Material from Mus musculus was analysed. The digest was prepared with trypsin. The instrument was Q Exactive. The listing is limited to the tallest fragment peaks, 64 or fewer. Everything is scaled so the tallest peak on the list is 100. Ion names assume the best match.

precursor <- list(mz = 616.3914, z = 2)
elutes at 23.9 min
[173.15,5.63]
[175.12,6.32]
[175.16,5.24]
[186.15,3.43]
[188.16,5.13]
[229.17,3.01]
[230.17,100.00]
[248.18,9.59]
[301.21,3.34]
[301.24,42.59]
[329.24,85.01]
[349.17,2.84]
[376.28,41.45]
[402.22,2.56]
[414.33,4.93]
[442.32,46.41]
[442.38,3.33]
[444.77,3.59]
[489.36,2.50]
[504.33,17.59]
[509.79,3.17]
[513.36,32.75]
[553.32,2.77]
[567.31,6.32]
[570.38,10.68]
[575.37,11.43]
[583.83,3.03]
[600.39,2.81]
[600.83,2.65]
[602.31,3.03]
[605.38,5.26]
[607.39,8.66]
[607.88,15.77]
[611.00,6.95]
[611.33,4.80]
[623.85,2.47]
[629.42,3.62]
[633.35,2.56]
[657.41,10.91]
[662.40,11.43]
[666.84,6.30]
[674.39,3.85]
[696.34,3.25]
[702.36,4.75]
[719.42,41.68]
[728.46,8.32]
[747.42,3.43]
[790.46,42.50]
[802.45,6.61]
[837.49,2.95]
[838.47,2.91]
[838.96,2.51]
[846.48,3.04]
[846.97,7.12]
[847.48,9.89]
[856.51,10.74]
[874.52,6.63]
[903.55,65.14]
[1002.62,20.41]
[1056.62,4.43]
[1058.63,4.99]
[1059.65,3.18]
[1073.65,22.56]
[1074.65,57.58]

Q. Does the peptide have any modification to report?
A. Yes, specifically a TMT 6/10/11-plex tag on the N-terminus and a TMT 6/10/11-plex tag on K8.

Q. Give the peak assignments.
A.
- 376.28: y1+ +K[TMT6plex]
- 504.33: y2+ +Q
- 575.37: y3+ +A
- 662.40: y4+ +S
- 719.42: y5+ +G
- 790.46: y6+ +A
- 903.55: y7+ +L
- 329.24: b1+ +[TMT6plex]-V
- 442.32: b2+ +L
- 513.36: b3+ +A
- 570.38: b4+ +G
- 657.41: b5+ +S
- 728.46: b6+ +A
- 856.51: b7+ +Q
- 301.24: a1+
- 414.33: a2+
- 629.42: a5+
- 607.39: prec-H2O++
- 607.88: prec-NH3++
- 230.17: cleaved tag

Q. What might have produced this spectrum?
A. [TMT6plex]-VLAGSAQK[TMT6plex] - confident, 99%

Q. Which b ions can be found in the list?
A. b1, b2, b3, b4, b5, b6 and b7.

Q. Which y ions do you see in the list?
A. y1, y2, y3, y4, y5, y6 and y7.